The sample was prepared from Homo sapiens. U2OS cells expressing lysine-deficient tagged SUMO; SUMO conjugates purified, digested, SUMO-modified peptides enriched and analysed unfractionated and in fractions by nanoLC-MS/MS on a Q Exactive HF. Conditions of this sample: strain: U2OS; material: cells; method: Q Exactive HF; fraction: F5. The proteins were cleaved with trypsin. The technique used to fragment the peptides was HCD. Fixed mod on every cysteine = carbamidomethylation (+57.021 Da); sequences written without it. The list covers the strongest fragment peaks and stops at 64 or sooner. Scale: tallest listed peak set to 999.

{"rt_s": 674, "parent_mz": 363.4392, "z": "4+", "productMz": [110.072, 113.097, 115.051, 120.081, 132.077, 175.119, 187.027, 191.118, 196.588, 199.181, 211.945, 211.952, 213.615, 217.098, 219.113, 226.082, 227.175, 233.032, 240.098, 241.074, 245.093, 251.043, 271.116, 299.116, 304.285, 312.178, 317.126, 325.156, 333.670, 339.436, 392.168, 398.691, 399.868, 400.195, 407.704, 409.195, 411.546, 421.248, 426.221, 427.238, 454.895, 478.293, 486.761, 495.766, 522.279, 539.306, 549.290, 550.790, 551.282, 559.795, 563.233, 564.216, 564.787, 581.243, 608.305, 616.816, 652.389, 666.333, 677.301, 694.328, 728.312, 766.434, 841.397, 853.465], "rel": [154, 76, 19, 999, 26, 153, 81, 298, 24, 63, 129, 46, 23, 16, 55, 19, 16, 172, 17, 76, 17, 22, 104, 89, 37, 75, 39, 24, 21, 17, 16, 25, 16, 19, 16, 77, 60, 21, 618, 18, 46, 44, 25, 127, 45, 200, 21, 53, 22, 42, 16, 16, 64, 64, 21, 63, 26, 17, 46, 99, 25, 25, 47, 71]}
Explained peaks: imm H = 110.07 | imm F = 120.08 | y1 = 175.12 | a2 = 191.12 | int LI-CO = 199.18 | y3^2 = 213.62 | b2 = 219.11 | int LI = 227.18 | y2 = 312.18 | y3-NH3 = 409.20 | y10^3 = 411.55 | y3 = 426.22 | y7^2 = 427.24 | y8-H2O^2 = 486.76 | y8^2 = 495.77 | y4-NH3 = 522.28 | y4 = 539.31 | y9-H2O^2 = 550.79 | y9-NH3^2 = 551.28 | y9^2 = 559.80 | b5-NH3 = 581.24 | y10-NH3^2 = 608.31 | y10^2 = 616.82 | y5 = 652.39 | y6 = 766.43 | y7 = 853.47
Ranking:
1. AFNQHSNLINHR - secure
Chemical formula: C62H95N23O18
Precursor error: +3.5 ppm
Matched intensity: 68%
Species: Homo sapiens
Neutral mass: 1449.728 Da